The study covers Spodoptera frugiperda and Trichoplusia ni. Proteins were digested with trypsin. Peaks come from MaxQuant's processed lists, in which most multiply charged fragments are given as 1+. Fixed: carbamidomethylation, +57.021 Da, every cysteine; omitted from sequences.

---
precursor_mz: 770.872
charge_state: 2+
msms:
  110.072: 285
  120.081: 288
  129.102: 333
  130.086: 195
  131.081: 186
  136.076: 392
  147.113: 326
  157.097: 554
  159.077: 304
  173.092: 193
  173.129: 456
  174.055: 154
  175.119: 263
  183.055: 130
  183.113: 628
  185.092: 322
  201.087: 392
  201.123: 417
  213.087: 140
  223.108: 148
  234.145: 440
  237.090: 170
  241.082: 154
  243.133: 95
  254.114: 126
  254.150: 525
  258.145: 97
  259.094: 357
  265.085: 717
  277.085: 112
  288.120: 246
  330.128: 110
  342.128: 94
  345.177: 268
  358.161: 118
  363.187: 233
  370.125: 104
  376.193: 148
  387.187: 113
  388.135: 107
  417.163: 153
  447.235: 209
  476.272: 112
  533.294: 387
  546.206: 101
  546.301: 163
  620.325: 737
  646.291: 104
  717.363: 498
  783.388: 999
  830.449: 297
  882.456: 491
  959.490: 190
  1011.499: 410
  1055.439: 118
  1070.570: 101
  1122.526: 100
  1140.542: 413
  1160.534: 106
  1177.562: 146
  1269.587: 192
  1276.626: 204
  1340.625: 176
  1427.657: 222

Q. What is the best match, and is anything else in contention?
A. ISAEEEVYSGLESK
Estimated confidence: confident
Alternatives: none found

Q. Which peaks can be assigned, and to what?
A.
mz,ion
147.113,y1
234.145,y2
363.187,y3
476.272,y4
533.294,y5
620.325,y6
783.388,y7
882.456,y8
1011.499,y9
1140.542,y10
1269.587,y11
1340.625,y12
1427.657,y13
201.123,b2
129.102,y1-18
130.086,y1-17
345.177,y3-18
1122.526,y10-18
183.113,b2-18
254.150,b3-18
173.129,a2
131.081,SA-28 internal
159.077,SA internal
173.092,AE-28 internal
201.087,AE internal
241.082,EE-18 internal
243.133,LE internal
258.145,SGL internal
259.094,EE internal
288.120,SAE internal
330.128,AEE internal
358.161,EEV internal
370.125,EEE-18 internal
387.187,SGLE internal
388.135,EEE internal
417.163,SAEE internal
136.076,Y immonium

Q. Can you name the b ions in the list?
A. b2.

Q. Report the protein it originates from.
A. SFRICE_007935 (SFRICE_007935, A0A2H1V6N9, Spodoptera frugiperda), residues 435 to 448 (other genes whose proteins hold it: 1).